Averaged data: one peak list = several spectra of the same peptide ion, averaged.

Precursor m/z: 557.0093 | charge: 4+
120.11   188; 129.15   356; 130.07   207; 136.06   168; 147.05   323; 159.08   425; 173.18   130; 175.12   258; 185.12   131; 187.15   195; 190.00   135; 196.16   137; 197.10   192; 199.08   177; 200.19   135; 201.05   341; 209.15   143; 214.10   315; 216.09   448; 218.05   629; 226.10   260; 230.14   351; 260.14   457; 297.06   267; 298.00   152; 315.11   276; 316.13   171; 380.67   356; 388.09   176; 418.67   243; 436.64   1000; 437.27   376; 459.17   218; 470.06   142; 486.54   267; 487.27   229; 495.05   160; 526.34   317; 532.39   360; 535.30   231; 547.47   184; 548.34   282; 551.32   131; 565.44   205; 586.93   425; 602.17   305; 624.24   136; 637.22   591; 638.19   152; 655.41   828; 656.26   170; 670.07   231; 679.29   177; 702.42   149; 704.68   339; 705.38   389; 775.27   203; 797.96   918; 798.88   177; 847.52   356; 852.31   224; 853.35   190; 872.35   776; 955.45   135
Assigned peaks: 797.96 y14²⁺ or b14²⁺ | 655.41 y12²⁺ | 218.05 b2 | 637.22 y17³⁺ | 159.08 imm(W) | 586.93 y11²⁺ | 437.27 y12³⁺ | 532.39 b5 or y14³⁺ | 380.67 y7²⁺ | 847.52 y15²⁺ | 230.14 y4²⁺ | 704.68 y13²⁺ | 175.12 y1 | 459.17 y4 | 565.44 y15³⁺ | 388.09 y3 | 955.45 y9-NH3 or y17²⁺ | 190.00 a2 | 551.32 y10²⁺
Top candidate: GC(cam)VSQVWVHAEPDEGDAGRR
Match probability: 0.99
Runners-up: none in contention
Modifications: carbamidomethylation on C2
Elemental formula: C92H141N31O32S

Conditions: The origin of the sample is Zea mays. The spectra were recorded with HCD fragmentation. Fragments were measured at unit resolution, so match them within 0.5 m/z.